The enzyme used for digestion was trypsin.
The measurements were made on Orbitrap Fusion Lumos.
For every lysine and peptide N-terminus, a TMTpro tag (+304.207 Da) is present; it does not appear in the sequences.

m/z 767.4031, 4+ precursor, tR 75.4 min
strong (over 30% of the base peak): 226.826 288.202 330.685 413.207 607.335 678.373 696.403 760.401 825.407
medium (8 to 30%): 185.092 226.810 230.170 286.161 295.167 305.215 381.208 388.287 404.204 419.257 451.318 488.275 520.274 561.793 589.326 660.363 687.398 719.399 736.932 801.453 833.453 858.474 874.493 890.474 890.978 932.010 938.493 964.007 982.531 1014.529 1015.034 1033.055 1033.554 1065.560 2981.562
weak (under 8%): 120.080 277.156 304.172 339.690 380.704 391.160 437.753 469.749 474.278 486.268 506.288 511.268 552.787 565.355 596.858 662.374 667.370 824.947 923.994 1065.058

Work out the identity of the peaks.
288.202 y2+ +LR, 760.401 y6+, 380.704 y6++, 596.858 y7++ +K, 662.374 y8++ +M, 719.399 y9++ +N, 833.453 y11++ +EV, 890.474 y12++ +N, 964.007 y13++ +F, 1014.529 y14++ +T, 1065.058 y15++ +T, 419.257 b1+ +N, 506.288 b2+ +S, 607.335 b3+ +T, 678.373 b4+ +A, 825.407 b5+ +M(+15.99), 938.493 b6+ +L, 486.268 y4-CH4SO+, 696.403 y6-CH4SO+, 687.398 y9-CH4SO++, 801.453 y11-CH4SO++, 858.474 y12-CH4SO++, 932.010 y13-CH4SO++, 982.531 y14-CH4SO++, 1033.055 y15-CH4SO++, 488.275 b2-H2O+, 589.326 b3-H2O+, 660.363 b4-H2O+, 874.493 b6-CH4SO+, 391.160 internal-FNE, 120.080 Imm-F, 305.215 intact tag, 890.978 y12++ isotope, 1015.034 y14++ isotope, 1033.554 y15-CH4SO++ isotope, 1065.560 y15++ isotope

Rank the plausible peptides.
NSTAM(+15.99)LTTFNEVNMKPIM(+15.99)DLR, high

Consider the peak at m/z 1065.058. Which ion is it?
At m/z 1065.058 the ion is y15++, which denotes the last 15 residues (TTFNEVNMKPIMDLR), charge 2+.